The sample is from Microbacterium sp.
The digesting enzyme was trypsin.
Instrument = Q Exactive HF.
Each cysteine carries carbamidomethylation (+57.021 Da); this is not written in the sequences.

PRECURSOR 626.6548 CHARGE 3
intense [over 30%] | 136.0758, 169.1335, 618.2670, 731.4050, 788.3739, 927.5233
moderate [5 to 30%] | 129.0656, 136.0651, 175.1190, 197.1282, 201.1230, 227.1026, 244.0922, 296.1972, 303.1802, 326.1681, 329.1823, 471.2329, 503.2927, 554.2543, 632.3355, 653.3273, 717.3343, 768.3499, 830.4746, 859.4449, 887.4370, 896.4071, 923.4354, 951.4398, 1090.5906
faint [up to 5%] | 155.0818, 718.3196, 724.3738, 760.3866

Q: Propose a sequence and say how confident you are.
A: RAGGEM(ox)VAYPVVETVQR
ID confidence: 0.99

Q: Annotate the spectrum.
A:
136.0758 Imm-Y
169.1335 int(PV-CO)
175.1190 y1
197.1282 int(PV)
201.1230 int(TV)
296.1972 int(PVV)
303.1802 y2
329.1823 int(TVQ)
471.2329 b5
503.2927 y4
618.2670 b6
632.3355 y5
717.3343 b7
724.3738 b8-CH4SO
731.4050 y6
760.3866 y13-NH3 2+
788.3739 b8
830.4746 y7
887.4370 b9-CH4SO
923.4354 a9
927.5233 y8
951.4398 b9
1090.5906 y9
Looks chimeric with: GADLQDVTYDR [z=2] - b2 129.0656, b3 244.0922, y4 554.2543, y5 653.3273, y6 768.3499, y7 896.4071